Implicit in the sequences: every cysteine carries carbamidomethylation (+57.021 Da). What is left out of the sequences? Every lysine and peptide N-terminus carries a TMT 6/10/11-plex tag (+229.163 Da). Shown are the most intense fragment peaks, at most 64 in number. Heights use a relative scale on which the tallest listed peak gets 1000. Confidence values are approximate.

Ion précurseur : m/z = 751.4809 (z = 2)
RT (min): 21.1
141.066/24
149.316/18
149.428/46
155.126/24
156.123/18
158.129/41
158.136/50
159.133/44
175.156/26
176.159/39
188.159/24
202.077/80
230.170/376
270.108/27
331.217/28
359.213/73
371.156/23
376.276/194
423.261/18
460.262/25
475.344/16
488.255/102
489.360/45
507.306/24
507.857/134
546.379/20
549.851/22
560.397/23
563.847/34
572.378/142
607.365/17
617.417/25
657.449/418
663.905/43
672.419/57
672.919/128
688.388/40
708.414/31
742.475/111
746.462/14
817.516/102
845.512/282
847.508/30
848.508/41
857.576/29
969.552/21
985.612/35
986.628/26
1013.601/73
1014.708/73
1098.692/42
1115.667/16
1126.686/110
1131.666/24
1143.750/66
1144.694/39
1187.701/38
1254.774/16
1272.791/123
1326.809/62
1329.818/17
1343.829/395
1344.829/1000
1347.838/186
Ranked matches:
1) EEKPALK (confidence 98%)
Modified residues: only the fixed ones | Error: -0.8 ppm | Explained intensity: 46% | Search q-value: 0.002 | Neutral mass: 1500.947 Da
Peak labels:
cleaved tag	230.170
a1	331.217
b1	359.213
y1	376.276
a2	460.262
b2	488.255
y2	489.360
b5(2+)	507.306
y5(2+)	507.857
y3	560.397
b6(2+)	563.847
y6(2+)	572.378
y4	657.449
precursor-H2O(2+)	742.475
a3	817.516
b3	845.512
a5	985.612
b5	1013.601
y5	1014.708
a6	1098.692
b6	1126.686
y6	1143.750

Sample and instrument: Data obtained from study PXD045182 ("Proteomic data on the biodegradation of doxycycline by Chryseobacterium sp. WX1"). The sample material stems from Chryseobacterium sp. P567. Experimental condition: strain: WX1; material: cells; time: 24 h; medium: doxycycline degradation medium. Cleavage enzyme: trypsin. Mass spectrometer Orbitrap Exploris 480, fragmentation HCD.